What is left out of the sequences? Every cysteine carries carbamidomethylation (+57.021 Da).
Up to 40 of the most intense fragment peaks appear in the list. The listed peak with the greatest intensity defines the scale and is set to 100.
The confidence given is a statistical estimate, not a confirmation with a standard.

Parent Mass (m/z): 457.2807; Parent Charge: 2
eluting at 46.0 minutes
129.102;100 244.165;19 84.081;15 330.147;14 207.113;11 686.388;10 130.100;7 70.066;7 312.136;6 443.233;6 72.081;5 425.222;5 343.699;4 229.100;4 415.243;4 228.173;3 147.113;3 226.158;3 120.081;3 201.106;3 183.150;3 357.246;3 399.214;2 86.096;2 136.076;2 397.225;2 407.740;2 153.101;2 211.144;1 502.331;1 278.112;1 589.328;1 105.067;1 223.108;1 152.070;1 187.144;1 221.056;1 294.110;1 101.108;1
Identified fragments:
129.102 y1-18
244.165 y2
84.081 immonium K-17
330.147 int(PMT)
686.388 y6
70.066 immonium P
312.136 int(PMT-18)
443.233 int(PMTL)
72.081 immonium V
343.699 y6^2
228.173 b2
147.113 y1
357.246 y3
86.096 immonium L/I
407.740 y7^2
211.144 b2-17
589.328 y5
101.108 immonium K
Putative peptide: VKPMTLPK [0.99]
Modified residues: none
Formula: C42H76N10O10S
Precursor error: +0.2 ppm
Share of listed intensity explained: 77%
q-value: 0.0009
Neutral mass: 912.547 Da

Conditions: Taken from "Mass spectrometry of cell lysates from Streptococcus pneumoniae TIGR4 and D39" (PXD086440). Species listed for the study: Streptococcus pneumoniae TIGR4 and Streptococcus pneumoniae D39. Sample details: strain: D39; genotype: wild type; material: cell lysate; extract: size-exclusion fractions 4-5, >10 kDa, SDS-PAGE band. The peptides come from proteins digested with trypsin. Source instrument: Q Exactive HF.